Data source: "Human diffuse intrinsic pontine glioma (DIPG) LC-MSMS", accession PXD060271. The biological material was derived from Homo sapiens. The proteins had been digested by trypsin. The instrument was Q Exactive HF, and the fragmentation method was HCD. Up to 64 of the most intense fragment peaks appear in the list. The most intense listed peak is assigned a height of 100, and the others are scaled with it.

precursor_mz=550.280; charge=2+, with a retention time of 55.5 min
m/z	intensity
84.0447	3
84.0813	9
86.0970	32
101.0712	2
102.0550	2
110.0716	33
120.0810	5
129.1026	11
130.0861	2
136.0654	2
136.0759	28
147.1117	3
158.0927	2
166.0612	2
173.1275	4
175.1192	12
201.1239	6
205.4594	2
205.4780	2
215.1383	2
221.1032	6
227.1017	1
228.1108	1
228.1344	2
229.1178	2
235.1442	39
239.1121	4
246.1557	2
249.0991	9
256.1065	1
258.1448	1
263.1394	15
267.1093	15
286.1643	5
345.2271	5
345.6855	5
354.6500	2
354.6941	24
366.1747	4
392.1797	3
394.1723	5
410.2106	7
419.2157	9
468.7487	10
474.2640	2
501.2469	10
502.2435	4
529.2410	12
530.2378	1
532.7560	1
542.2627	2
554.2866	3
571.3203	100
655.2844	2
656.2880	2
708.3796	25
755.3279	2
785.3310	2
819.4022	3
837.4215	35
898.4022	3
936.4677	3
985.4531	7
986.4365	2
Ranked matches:
- YVEHPEVAR - 99%
PTMs: none; Theoretical neutral mass: 1098.5458 Da; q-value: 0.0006; From protein: Probable ATP-dependent RNA helicase DDX17 (DDX17, Q92841); Residues: 135-143; Specificity: one end was not made by the enzyme; Residues the ladder does not order: none
Fragment annotation:
  84.0447 immonium E-H2O
  102.0550 immonium E
  110.0716 immonium H
  136.0759 immonium Y
  158.0927 y1-NH3
  175.1192 y1
  201.1239 int VE-CO
  227.1017 int PE
  229.1178 int VE
  235.1442 a2
  239.1121 int EH-CO
  246.1557 y2
  249.0991 int EH-H2O
  263.1394 b2
  267.1093 int EH
  286.1643 y5²⁺
  345.2271 y3
  345.6855 y6-H2O²⁺
  354.6941 y6²⁺
  366.1747 int VEH
  392.1797 b3
  410.2106 y7-H2O²⁺
  419.2157 y7²⁺
  468.7487 y8²⁺
  474.2640 y4
  501.2469 a4
  529.2410 b4
  554.2866 y5-NH3
  571.3203 y5
  708.3796 y6
  755.3279 b6
  819.4022 y7-H2O
  837.4215 y7